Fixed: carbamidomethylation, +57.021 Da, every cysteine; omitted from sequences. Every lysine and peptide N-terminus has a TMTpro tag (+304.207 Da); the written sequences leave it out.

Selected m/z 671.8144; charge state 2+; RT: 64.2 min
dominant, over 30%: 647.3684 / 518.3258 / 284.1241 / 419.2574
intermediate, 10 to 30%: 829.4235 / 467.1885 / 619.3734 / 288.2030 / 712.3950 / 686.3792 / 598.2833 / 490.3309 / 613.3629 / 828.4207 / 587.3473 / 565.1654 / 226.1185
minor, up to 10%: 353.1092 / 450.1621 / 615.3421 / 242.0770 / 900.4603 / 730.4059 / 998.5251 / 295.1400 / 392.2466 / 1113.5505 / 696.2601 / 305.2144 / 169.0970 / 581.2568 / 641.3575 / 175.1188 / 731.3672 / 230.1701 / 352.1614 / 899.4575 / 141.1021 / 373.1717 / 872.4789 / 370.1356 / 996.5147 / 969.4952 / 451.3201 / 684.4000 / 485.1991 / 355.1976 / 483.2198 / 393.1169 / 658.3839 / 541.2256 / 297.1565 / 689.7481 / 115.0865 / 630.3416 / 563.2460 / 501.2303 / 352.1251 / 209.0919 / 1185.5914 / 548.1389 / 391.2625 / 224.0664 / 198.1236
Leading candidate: NVEPQS[Phospho]GDL
Assignment confidence: high
Competing matches: none in contention
Mods: phosphorylation on S6; Molecular formula: C47[13C]7H89N12[15N]2O23P; Calculated monoisotopic mass: 1341.6138 Da; Explained intensity: 46%; Cleavages seen: 4 of 8; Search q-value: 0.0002; Protein: Sorting nexin-29 (Snx29, Q9D3S3); Position in protein: 810-818; Protein's organism: Mus musculus
Fragment annotation: 647.3684 (b3) | 518.3258 (b2) | 419.2574 (b1) | 619.3734 (a3) | 598.2833 (y6-H3PO4) | 490.3309 (a2) | 565.1654 (int(PQS[Phospho]GD)) | 226.1185 (int(PQ)) | 998.5251 (b7-H3PO4) | 1113.5505 (b8-H3PO4) | 696.2601 (y6) | 305.2144 (tag ion) | 373.1717 (y4-H3PO4) | 872.4789 (b5) | 393.1169 (int(PQS[Phospho])) | 630.3416 (b3-NH3) | 501.2303 (y5-H3PO4) | 391.2625 (a1) | 198.1236 (int(PQ-CO))

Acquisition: The sample originates from Mus musculus. Sample conditions: material: chondrocytes; extract: phosphopeptide enriched (Fe-NTA); fraction: 03. Proteolytic enzyme: trypsin. Instrument for these spectra: Orbitrap Fusion Lumos.